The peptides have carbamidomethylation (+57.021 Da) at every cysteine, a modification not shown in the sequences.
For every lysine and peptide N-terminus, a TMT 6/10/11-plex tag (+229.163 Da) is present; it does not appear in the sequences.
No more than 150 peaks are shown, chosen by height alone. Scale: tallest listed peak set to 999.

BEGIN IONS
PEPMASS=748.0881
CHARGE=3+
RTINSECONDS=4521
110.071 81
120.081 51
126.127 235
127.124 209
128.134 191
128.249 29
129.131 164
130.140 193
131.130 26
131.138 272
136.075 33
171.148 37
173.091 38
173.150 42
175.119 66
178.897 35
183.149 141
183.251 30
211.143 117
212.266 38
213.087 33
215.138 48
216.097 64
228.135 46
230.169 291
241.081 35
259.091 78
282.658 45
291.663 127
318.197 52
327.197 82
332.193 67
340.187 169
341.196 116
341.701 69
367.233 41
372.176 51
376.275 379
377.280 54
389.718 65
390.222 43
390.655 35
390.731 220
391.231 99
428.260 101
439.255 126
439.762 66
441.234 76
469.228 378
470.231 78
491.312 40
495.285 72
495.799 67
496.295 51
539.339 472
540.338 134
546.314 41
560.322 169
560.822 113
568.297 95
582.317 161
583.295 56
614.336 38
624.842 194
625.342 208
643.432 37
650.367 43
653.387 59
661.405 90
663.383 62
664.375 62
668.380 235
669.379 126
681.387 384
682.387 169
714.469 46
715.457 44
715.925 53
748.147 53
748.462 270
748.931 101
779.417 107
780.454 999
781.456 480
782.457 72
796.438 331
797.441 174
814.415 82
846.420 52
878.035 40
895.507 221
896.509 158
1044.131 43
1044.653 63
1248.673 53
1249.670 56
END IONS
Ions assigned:
- 110.071: Imm-H
- 126.127: reporter ion
- 127.124: reporter ion
- 128.134: reporter ion
- 129.131: reporter ion
- 130.140: reporter ion
- 131.138: reporter ion
- 136.075: Imm-Y
- 183.149: int(PL-CO)
- 211.143: int(PL)
- 228.135: int(VQ)
- 230.169: whole tag
- 241.081: int(EE-H2O)
- 259.091: int(EE)
- 282.658: b3-H2O^2+
- 291.663: b3^2+
- 332.193: b4-H2O^2+
- 340.187: int(PLE)
- 341.196: b4^2+
- 341.701: b4^2+ M+1
- 372.176: int(LEE)
- 376.275: y1
- 377.280: y1 M+1
- 389.718: y4-H2O^2+
- 390.222: y4-H2O^2+ M+1
- 390.731: b5^2+
- 391.231: b5^2+ M+1
- 439.255: b6^2+
- 469.228: int(PLEE)
- 470.231: int(PLEE) M+1
- 495.285: b2
- 495.799: b7^2+
- 539.339: y2
- 540.338: y2 M+1
- 560.322: b8^2+
- 560.822: b8^2+ M+1
- 568.297: int(PLEEV)
- 582.317: b3
- 624.842: b9^2+
- 625.342: b9^2+ M+1
- 650.367: y3-H2O
- 653.387: a4
- 668.380: y3
- 669.379: y3 M+1
- 681.387: b4
- 682.387: b4 M+1
- 779.417: y4-NH3
- 780.454: b5
- 781.456: b5 M+1
- 782.457: b5 M+2
- 796.438: y4
- 797.441: y4 M+1
- 895.507: y5
- 896.509: y5 M+1
- 1248.673: b9
- 1249.670: b9 M+1
Candidate: QHSVVPLEEVVQEYK (99%)
Molecular formula: C96[13C]8H166N22[15N]2O30 | Theoretical neutral mass: 2241.2411 Da | Backbone bonds with an ion: 13 of 14 | Residues whose order the peaks leave open: Q1-H2

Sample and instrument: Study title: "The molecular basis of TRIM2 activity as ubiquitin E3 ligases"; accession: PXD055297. The study's record names Homo sapiens and Mus musculus. Protein cleavage by trypsin. Fragmentation method: HCD.